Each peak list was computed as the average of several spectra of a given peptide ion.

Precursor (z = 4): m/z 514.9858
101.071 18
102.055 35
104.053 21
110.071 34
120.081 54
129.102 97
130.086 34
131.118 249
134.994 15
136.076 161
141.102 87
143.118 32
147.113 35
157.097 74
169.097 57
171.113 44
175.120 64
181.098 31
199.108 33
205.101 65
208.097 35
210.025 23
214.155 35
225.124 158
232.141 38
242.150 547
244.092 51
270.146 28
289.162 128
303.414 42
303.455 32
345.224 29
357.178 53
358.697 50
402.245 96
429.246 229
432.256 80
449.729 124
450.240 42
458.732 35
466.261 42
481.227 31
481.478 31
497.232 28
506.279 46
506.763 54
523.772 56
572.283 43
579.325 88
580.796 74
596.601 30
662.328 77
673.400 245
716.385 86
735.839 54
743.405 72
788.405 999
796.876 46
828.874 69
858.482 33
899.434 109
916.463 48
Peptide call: APTMGEM(ox)YNDSKHFSIGR, 95%
Monoisotopic mass: 2055.9142 Da | Bond coverage: 15 of 17 | Stretches of unproven order: G5-E6, S11-K12
Fragment assignments:
- imm(E), 102.055
- imm(M), 104.053
- imm(H), 110.071
- imm(F), 120.081
- imm(Y), 136.076
- a2, 141.102
- b2, 169.097
- y1, 175.120
- y2, 232.141
- a3, 242.150
- b3, 270.146
- y3, 345.224
- y6 2+, 358.697
- y4, 432.256
- y8 2+, 466.261
- y17 4+, 497.232
- y9 2+, 523.772
- y10-NH3 2+, 572.283
- y5, 579.325
- y10 2+, 580.796
- y15 3+, 596.601
- y11 2+, 662.328
- y6, 716.385
- y12 2+, 735.839
- y14-CH4SO 2+, 796.876
- y14 2+, 828.874

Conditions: Organism of origin: Escherichia coli. Fragmentation was carried out by HCD.